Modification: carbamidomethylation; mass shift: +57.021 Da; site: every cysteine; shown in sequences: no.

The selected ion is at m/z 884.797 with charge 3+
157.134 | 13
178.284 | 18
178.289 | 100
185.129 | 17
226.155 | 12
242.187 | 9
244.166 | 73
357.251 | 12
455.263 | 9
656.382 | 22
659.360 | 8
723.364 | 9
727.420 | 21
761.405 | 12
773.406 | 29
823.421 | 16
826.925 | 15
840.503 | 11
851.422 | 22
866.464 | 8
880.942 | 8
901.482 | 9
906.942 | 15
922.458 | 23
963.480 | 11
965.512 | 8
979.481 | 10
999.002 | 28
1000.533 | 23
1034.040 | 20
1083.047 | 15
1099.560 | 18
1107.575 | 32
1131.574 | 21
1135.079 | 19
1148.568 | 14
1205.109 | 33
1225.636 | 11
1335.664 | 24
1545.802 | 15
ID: ALAQAMHQAGKPLGFMCIAPAMLPK - confident, 99%
Chemical formula: C118H194N32O29S4; Monoisotopic mass: 2651.3572 Da; Share of listed intensity explained: 81%; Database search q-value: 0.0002; Protein: Glyoxalase ElbB (elbB, P0ABU5); Neutral mass: 2651.369 Da
Fragment ions: a2 157.134 | b2 185.129 | y2-H2O 226.155 | y2 244.166 | y3 357.251 | b5 455.263 | y6 656.382 | b13++ 659.360 | b7 723.364 | y7 727.420 | b15++ 761.405 | y14++ 773.406 | a8 823.421 | b16++ 826.925 | y8 840.503 | b8 851.422 | y17++ 901.482 | b17++ 906.942 | b9 922.458 | b18++ 963.480 | y18++ 965.512 | b10 979.481 | b19++ 999.002 | y9 1000.533 | y19++ 1034.040 | b21++ 1083.047 | y20++ 1099.560 | b11 1107.575 | y10 1131.574 | y21++ 1135.079 | b22++ 1148.568 | b23++ 1205.109 | y12 1335.664 | y14 1545.802

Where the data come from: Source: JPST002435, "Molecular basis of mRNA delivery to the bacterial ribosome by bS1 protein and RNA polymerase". The sample was sourced from Escherichia coli. Experimental condition: fraction: peptide SEC fraction 6. The digesting enzyme was trypsin. Data were collected with HCD fragmentation on Orbitrap Fusion Lumos.